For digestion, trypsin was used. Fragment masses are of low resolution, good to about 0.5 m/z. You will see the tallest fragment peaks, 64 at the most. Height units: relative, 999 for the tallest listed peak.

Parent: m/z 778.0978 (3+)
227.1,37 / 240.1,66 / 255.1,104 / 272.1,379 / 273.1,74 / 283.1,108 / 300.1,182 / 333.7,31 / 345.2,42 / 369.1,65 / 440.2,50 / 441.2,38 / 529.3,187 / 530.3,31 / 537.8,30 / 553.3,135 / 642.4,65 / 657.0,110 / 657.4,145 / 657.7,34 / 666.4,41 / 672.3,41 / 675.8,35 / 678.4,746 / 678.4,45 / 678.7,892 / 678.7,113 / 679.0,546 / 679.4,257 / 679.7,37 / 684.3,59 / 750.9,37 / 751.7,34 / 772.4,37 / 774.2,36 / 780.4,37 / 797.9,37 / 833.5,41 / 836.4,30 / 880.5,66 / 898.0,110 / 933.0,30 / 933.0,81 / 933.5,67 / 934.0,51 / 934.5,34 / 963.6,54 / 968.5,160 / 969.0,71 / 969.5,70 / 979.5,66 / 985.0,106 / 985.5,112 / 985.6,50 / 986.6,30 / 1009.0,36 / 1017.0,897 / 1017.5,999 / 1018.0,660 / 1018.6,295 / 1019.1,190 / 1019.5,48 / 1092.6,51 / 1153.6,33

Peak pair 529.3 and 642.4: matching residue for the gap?
The separation is 113.1, consistent with leucine or isoleucine (L/I) at residue mass 113.1.

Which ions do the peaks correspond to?
272.1,a2
300.1,b2
345.2,y3
369.1,a3
529.3,y5
530.3,y5 iso1
642.4,y6
678.7,y19^3
684.3,y12^2
880.5,y8
898.0,y16^2
933.0,y17^2
968.5,y18^2
979.5,y9
985.5,b18-18^2
1017.5,y19^2
1092.6,y10

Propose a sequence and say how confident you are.
1) WLPAAEALLQM[Oxidation]IVTHLPSPTK - firm

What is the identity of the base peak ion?
It is y19^2 at m/z 1017.5: the last 19 residues (PAAEALLQMIVTHLPSPTK), charge 2+.

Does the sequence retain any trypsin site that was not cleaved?
None were missed.

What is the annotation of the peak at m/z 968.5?
The peak at m/z 968.5 belongs to y18^2, i.e. the last 18 residues (AAEALLQMIVTHLPSPTK), charge 2+.

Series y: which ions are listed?
y3, y5, y6, y8, y9, y10, y12, y16, y17, y18 and y19.